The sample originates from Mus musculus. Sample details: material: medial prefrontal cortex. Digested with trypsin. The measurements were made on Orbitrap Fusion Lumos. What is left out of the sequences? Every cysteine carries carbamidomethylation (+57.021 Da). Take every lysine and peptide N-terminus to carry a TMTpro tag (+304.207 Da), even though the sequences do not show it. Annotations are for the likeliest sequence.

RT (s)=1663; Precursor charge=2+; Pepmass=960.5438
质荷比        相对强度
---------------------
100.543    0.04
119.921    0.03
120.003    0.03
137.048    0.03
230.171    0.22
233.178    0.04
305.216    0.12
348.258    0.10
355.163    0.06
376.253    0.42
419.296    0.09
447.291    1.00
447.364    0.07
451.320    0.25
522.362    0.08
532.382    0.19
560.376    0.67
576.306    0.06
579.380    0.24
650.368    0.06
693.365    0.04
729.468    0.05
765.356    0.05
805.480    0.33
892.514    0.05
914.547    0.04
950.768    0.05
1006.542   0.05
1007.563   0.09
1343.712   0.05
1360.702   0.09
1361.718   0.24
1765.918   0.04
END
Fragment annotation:
- 451.320: y1 +K
- 522.362: y2 +A
- 579.380: y3 +G
- 805.480: y5 +PE
- 892.514: y6 +S
- 1006.542: y8 +GG
- 1360.702: y12
- 376.253: b1 +A
- 447.291: b2 +A
- 560.376: b3 +L
- 348.258: a1
- 419.296: a2
- 532.382: a3
- 355.163: internal-PAGE
- 305.216: whole tag
Sequence: AALPAGEGGSPEGAK (prob. 99%)
Modifications: only the fixed ones